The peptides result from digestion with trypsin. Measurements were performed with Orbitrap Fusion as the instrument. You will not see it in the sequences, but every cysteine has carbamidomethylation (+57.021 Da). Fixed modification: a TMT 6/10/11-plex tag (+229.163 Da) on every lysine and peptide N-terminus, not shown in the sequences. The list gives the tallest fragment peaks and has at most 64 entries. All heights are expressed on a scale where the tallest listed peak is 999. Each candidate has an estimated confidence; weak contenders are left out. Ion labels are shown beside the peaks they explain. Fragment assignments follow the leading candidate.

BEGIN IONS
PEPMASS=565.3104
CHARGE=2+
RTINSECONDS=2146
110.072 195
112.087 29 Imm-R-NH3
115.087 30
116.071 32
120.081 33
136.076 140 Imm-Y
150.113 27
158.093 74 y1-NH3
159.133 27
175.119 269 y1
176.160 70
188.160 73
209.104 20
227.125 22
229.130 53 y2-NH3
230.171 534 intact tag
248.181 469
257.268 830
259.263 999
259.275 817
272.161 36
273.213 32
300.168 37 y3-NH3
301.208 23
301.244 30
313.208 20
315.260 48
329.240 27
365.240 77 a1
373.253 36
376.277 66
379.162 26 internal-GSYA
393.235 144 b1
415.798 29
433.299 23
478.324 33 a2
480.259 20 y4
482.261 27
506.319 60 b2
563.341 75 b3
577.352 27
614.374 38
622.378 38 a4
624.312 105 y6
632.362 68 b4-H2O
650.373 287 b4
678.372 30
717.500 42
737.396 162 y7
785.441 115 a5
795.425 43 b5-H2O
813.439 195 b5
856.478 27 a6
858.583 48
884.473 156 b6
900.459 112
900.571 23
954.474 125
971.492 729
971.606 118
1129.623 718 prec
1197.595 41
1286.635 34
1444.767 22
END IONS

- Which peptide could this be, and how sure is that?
  YIGSYAAR (confidence 0.90)

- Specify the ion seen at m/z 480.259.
  You are looking at y4 at m/z 480.259, which corresponds to the last 4 residues (YAAR), charge 1+.

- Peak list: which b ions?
  b1, b2, b3, b4, b5 and b6.

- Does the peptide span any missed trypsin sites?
  None.